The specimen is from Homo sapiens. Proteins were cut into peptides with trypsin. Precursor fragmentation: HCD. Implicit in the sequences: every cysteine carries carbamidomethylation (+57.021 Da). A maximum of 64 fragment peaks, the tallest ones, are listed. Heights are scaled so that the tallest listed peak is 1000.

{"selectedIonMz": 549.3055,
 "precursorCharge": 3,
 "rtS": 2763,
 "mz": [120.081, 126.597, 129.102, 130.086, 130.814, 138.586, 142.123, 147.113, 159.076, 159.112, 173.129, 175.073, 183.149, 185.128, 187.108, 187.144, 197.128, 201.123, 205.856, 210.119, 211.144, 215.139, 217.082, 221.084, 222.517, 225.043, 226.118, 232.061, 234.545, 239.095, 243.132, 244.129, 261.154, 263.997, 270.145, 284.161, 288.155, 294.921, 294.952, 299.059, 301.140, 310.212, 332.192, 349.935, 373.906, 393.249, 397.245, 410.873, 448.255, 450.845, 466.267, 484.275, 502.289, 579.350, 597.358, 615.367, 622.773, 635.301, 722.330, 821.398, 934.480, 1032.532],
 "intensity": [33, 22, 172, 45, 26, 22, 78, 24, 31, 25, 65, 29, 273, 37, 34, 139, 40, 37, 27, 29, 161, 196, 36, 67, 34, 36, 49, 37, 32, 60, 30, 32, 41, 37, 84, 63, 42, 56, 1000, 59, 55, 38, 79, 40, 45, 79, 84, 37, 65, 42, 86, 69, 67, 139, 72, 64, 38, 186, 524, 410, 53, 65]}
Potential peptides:
  ITSLSLPIVSSSEANK (0.99)
Formula: C71H124N18O26; Monoisotopic mass: 1644.8934 Da; Mass error: +0.8 ppm; Intensity explained: 44%; Cleavages seen: 10 of 15; From protein: Gamma-aminobutyric acid receptor subunit alpha-6 (GABRA6, Q16445); Location: 374-389; Organism: Homo sapiens; Precursor neutral mass: 1644.895 Da
Assignments: 147.11 y1 | 261.15 y2 | 332.19 y3 | 635.30 y6 | 722.33 y7 | 821.40 y8 | 934.48 y9 | 215.14 b2 | 502.29 b5 | 615.37 b6 | 129.10 y1-H2O | 130.09 y1-NH3 | 244.13 y2-NH3 | 197.13 b2-H2O | 284.16 b3-H2O | 397.25 b4-H2O | 484.28 b5-H2O | 597.36 b6-H2O | 187.14 a2 | 270.15 int(SLS-H2O) | 288.16 int(SLS) | 310.21 int(PIV)